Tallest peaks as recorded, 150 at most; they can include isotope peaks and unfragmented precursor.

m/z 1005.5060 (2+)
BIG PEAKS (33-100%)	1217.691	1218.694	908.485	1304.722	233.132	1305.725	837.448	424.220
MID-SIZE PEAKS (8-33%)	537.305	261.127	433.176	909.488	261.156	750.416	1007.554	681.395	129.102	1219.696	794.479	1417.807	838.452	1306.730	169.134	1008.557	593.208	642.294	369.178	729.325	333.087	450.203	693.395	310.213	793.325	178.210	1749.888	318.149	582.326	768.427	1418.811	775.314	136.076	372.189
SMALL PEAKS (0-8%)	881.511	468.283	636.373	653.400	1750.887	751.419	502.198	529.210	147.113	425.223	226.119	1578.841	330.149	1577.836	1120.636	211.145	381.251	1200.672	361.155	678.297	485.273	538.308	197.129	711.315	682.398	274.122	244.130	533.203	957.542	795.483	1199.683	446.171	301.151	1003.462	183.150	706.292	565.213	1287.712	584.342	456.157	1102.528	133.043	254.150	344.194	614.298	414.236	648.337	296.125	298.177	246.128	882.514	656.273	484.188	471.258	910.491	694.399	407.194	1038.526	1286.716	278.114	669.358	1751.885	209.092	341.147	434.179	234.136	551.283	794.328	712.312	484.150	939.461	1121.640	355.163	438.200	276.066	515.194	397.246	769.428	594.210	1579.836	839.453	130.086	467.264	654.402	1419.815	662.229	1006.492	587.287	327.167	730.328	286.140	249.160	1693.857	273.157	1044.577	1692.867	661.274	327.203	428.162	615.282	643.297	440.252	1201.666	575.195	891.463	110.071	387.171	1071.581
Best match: M[Oxidation]LGDC[Carbamidomethyl]LSPLVASGGVIYNK, 0.99
PTMs: oxidation on M1 and carbamidomethylation on C5; Elemental formula: C87H144N22O28S2
Identified fragments: 129.102 y1-18, 130.086 y1-17, 133.043 C(cam) immonium, 136.076 Y immonium, 147.113 y1, 183.150 int PL-28, 197.129 b2-64, 211.145 int PL, 233.132 a2, 234.136 a2 isotope, 244.130 y2-17, 246.128 int C[Carbamidomethyl]L-28, 254.150 b3-64, 261.127 b2, 261.156 y2, 274.122 int C[Carbamidomethyl]L, 276.066 int DC[Carbamidomethyl], 278.114 int YN, 286.140 int LGD, 298.177 int LSP, 301.151 int SGGV, 310.213 int PLV, 318.149 b3, 327.203 int GGVI, 333.087 int GDC[Carbamidomethyl], 361.155 int C[Carbamidomethyl]LS, 369.178 b4-64, 381.251 int PLVA, 397.246 int SPLV, 407.194 y3-17, 424.220 y3, 425.223 y3 isotope, 433.176 b4, 434.179 b4 isotope, 446.171 int LGDC[Carbamidomethyl], 468.283 int PLVAS, 529.210 b5-64, 537.305 y4, 538.308 y4 isotope, 565.213 a5, 575.195 b5-18, 593.208 b5, 594.210 b5 isotope, 636.373 y5, 642.294 b6-64, 643.297 b6-64 isotope, 678.297 a6, 693.395 y6, 694.399 y6 isotope, 706.292 b6, 729.325 b7-64, 730.328 b7-64 isotope, 750.416 y7, 751.419 y7 isotope, 775.314 b7-18, 793.325 b7, 794.328 b7 isotope, 837.448 y8, 838.452 y8 isotope, 839.453 y8 2nd isotope, 891.463 y9-17, 908.485 y9, 909.488 y9 isotope, 910.491 y9 2nd isotope, 939.461 b9-64, 1003.462 b9, 1007.554 y10, 1008.557 y10 isotope, 1038.526 b10-64, 1102.528 b10, 1120.636 y11, 1121.640 y11 isotope, 1199.683 y12-18, 1200.672 y12-17, 1201.666 y12-17 isotope, 1217.691 y12, 1218.694 y12 isotope, 1219.696 y12 2nd isotope, 1286.716 y13-18, 1287.712 y13-18 isotope, 1304.722 y13, 1305.725 y13 isotope, 1306.730 y13 2nd isotope, 1417.807 y14, 1418.811 y14 isotope, 1419.815 y14 2nd isotope, 1577.836 y15, 1578.841 y15 isotope, 1579.836 y15 2nd isotope, 1692.867 y16, 1693.857 y16 isotope

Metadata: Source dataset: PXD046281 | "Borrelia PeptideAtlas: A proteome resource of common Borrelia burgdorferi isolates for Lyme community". Species sampled: Borreliella burgdorferi. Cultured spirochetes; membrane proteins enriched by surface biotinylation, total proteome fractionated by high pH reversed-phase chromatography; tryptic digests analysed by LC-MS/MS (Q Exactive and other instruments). Sample details: run type: fraction series; strain: B31-5A4; extract: total proteome, high pH reversed-phase fractionation; fraction: fraction 10.